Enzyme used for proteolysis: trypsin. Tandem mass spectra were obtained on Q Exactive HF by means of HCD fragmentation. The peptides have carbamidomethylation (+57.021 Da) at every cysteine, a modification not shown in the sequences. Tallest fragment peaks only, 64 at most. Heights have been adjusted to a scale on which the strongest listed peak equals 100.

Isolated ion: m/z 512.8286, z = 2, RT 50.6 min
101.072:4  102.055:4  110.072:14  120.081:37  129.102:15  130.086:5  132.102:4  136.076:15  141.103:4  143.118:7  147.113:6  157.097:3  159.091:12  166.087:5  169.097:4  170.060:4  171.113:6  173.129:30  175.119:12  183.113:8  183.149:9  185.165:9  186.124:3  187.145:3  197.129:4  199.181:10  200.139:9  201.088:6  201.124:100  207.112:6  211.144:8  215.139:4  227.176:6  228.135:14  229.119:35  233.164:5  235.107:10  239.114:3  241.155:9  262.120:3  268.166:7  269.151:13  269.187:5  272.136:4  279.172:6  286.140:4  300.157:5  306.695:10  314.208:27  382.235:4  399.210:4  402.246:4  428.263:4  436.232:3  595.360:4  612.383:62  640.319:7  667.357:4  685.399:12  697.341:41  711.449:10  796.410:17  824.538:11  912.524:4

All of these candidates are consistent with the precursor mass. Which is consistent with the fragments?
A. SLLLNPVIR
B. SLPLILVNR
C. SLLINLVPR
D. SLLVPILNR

D, that is, SLLVPILNR. Matched b and y ion counts: 5 for A, 3 for B, 5 for C and 8 for D.

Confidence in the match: confident
Fragment ions:
mz,ion
175.119,y1
402.246,y3
612.383,y5
306.695,y5^2+
711.449,y6
824.538,y7
201.124,b2
314.208,b3
272.136,y2-17
595.360,y5-17
183.113,b2-18
173.129,a2